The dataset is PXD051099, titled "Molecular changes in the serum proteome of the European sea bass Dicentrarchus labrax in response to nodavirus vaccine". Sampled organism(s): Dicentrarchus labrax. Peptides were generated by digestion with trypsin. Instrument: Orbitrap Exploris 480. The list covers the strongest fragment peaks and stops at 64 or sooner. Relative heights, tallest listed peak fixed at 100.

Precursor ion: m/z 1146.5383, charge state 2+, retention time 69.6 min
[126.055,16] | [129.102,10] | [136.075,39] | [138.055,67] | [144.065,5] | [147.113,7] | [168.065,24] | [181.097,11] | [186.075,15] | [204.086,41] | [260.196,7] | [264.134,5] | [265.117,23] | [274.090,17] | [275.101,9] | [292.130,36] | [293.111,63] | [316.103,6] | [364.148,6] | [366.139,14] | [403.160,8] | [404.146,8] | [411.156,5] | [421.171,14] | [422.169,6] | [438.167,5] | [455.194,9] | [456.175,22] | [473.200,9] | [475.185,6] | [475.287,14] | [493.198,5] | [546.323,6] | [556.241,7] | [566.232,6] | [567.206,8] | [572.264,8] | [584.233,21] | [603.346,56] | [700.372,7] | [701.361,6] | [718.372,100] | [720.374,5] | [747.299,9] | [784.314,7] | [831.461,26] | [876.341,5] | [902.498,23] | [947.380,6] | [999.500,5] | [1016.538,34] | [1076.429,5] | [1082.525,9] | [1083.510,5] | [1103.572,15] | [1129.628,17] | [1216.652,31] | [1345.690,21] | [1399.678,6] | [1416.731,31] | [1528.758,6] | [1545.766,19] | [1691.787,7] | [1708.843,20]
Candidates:
1. YEYQYEAESLNAIN(deam)GASQLK: near certain
Formula: C101H150N24O37 | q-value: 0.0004 | Protein: Vitellogenin domain-containing protein (apobb.1, A0A8C4GX89) | Organism: Dicentrarchus labrax
Assignments:
[126.055,16] <?> | [129.102,10] <y(1)-H2O> | [136.075,39] <Imm-Y> | [138.055,67] <?> | [144.065,5] <?> | [147.113,7] <y(1)> | [168.065,24] <?> | [181.097,11] <?> | [186.075,15] <?> | [204.086,41] <?> | [260.196,7] <y(2)> | [264.134,5] <internal-YQ-CO> | [265.117,23] <a(2)> | [274.090,17] <?> | [275.101,9] <b(2)-H2O> | [292.130,36] <internal-YQ> | [293.111,63] <b(2)> | [316.103,6] <?> | [364.148,6] <internal-YEA> | [366.139,14] <?> | [403.160,8] <internal-EYQ-H2O> | [404.146,8] <?> | [411.156,5] <?> | [421.171,14] <internal-EYQ> | [422.169,6] <?> | [438.167,5] <b(3)-H2O> | [455.194,9] <internal-YQY> | [456.175,22] <b(3)> | [473.200,9] <?> | [475.185,6] <?> | [475.287,14] <y(4)> | [493.198,5] <?> | [546.323,6] <y(5)> | [556.241,7] <a(4)> | [566.232,6] <b(4)-H2O> | [567.206,8] <b(4)-NH3> | [572.264,8] <?> | [584.233,21] <b(4)> | [603.346,56] <y(6)> | [700.372,7] <y(7)-H2O> | [701.361,6] <?> | [718.372,100] <y(7)> | [720.374,5] <?> | [747.299,9] <b(5)> | [784.314,7] <?> | [831.461,26] <y(8)> | [876.341,5] <b(6)> | [902.498,23] <y(9)> | [947.380,6] <b(7)> | [999.500,5] <y(10)-NH3> | [1016.538,34] <y(10)> | [1076.429,5] <b(8)> | [1082.525,9] <?> | [1083.510,5] <?> | [1103.572,15] <?> | [1129.628,17] <y(11)> | [1216.652,31] <y(12)> | [1345.690,21] <y(13)> | [1399.678,6] <?> | [1416.731,31] <y(14)> | [1528.758,6] <y(15)-NH3> | [1545.766,19] <y(15)> | [1691.787,7] <y(16)-NH3> | [1708.843,20] <y(16)>